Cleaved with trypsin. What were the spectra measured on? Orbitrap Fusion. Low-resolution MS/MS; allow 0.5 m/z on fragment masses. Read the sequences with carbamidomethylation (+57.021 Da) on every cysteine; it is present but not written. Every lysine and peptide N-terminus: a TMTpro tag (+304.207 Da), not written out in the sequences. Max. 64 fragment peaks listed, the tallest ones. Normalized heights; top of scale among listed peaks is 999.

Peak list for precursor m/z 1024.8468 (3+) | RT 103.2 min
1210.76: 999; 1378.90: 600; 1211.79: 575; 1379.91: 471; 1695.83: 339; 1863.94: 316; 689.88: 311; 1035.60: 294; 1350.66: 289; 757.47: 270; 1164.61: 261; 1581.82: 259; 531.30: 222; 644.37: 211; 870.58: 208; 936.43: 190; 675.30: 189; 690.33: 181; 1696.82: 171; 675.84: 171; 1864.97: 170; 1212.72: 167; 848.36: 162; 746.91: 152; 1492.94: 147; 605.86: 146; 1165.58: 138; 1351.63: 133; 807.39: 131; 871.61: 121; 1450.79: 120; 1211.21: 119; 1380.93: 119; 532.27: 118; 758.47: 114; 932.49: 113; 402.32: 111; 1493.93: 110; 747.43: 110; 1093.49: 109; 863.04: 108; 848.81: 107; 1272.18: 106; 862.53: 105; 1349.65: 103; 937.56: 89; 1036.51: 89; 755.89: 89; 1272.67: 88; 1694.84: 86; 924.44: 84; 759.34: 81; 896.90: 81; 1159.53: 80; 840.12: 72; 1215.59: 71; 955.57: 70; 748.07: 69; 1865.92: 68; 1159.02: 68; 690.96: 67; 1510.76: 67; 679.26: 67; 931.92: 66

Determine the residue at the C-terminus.
R, that is, arginine.

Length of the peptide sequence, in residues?
26 amino acid residues.

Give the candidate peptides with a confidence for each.
DCVGAEVENACANPAPGSVILLENLR
How sure: 99%

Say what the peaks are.
1210.76 y11; 1378.90 y13; 1379.91 y13 iso1; 689.88 y13^2; 1035.60 b7; 757.47 y6; 1164.61 b8; 531.30 y4; 644.37 y5; 870.58 y7; 936.43 b6; 746.91 y14^2; 1492.94 y14; 605.86 y11^2; 1165.58 b8 iso1; 807.39 b5; 871.61 y7 iso1; 758.47 y6 iso1; 402.32 y3; 1493.93 y14 iso1; 862.53 y16^2; 1349.65 b10; 937.56 b6 iso1; 1036.51 b7 iso1; 1694.84 b13; 896.90 b14^2; 1215.59 b21^2; 1159.02 b20^2; 679.26 b3; 931.92 b15^2

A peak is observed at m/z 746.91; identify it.
The peak at m/z 746.91 belongs to y14^2, i.e. the last 14 residues (NPAPGSVILLENLR), charge 2+.

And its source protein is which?
Phosphoglycerate kinase (EGK_14994, G7MPJ6), residues 98 to 123; it is shared, with other genes numbering 1.

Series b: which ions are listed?
b3, b5, b6, b7, b8, b10, b13, b14, b15, b20 and b21.

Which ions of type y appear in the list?
y3, y4, y5, y6, y7, y11, y13, y14 and y16.